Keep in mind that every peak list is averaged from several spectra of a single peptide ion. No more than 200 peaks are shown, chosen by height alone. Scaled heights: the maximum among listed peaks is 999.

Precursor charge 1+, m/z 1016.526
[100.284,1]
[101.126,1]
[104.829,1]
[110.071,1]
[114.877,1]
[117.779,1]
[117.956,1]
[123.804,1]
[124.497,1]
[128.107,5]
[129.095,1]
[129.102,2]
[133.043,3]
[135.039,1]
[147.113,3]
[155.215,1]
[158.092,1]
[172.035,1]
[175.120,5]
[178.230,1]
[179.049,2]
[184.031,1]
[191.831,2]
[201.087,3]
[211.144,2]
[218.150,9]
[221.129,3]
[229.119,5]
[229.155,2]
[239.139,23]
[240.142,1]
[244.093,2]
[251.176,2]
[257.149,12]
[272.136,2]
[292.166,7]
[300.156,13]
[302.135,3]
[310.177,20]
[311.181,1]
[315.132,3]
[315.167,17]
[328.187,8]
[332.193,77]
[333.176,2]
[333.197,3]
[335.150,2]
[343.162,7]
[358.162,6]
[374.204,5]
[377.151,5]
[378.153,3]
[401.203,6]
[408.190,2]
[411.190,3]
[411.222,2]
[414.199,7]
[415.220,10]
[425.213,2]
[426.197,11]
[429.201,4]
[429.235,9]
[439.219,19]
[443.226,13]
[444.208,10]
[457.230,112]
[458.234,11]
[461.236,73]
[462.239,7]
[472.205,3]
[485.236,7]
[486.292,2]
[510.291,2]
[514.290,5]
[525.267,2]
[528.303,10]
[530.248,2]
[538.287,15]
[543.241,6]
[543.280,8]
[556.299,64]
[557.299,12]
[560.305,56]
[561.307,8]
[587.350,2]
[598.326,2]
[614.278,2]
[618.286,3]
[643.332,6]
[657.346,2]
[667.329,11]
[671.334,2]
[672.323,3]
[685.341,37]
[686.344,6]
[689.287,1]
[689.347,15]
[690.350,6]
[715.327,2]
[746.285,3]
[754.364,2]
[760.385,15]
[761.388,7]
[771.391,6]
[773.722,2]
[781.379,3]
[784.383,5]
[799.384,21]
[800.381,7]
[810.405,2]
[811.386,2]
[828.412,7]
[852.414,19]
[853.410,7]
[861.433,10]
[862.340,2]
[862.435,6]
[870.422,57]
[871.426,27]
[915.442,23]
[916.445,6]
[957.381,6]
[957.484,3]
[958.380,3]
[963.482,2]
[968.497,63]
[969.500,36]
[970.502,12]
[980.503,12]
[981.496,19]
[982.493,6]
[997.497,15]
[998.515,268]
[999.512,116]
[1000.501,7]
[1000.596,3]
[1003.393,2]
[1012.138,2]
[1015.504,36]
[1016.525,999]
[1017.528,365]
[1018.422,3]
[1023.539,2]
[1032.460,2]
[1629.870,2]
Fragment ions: 147.113 is y1, 218.150 is y2, 332.193 is y3, 461.236 is y4, 560.305 is y5, 689.347 is y6, 760.385 is y7, 861.433 is y8, 257.149 is b2, 328.187 is b3, 457.230 is b4, 556.299 is b5, 685.341 is b6, 799.384 is b7, 870.422 is b8, 129.102 is y1-H2O, 443.226 is y4-H2O, 444.208 is y4-NH3, 543.280 is y5-NH3, 671.334 is y6-H2O, 672.323 is y6-NH3, 439.219 is b4-H2O, 538.287 is b5-H2O, 667.329 is b6-H2O, 781.379 is b7-H2O, 852.414 is b8-H2O, 128.107 is a1, 229.155 is a2, 429.235 is a4, 528.303 is a5, 657.346 is a6, 771.391 is a7, 998.515 is prec-H2O, 1016.525 is prec, 201.087 is AE internal, 229.119 is EV internal, 244.093 is EN internal, 300.156 is AEV internal, 302.135 is TAE internal, 315.132 is ENA internal, 343.162 is VEN internal, 358.162 is EVE internal, 401.203 is TAEV internal, 414.199 is VENA internal, 429.201 is AEVE internal, 472.205 is EVEN internal, 333.197 is y3 M+1, 458.234 is b4 M+1, 462.239 is y4 M+1, 557.299 is b5 M+1, 561.307 is y5 M+1, 686.344 is b6 M+1, 690.350 is y6 M+1, 761.388 is y7 M+1, 800.381 is b7 M+1, 853.410 is b8-H2O M+1, 862.435 is y8 M+1, 871.426 is b8 M+1, 999.512 is prec-H2O M+1, 1000.501 is prec-H2O M+2, 1017.528 is prec M+1
Suggested sequence: [+42.0106]-LTAEVENAK, probability 0.99
PTMs: acetylation on the N-terminus
Theoretical neutral mass: 1015.5186 Da
Intensity explained: 85%
Order taken from the database: none

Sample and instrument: This sample is of Homo sapiens origin. Frag. method: HCD.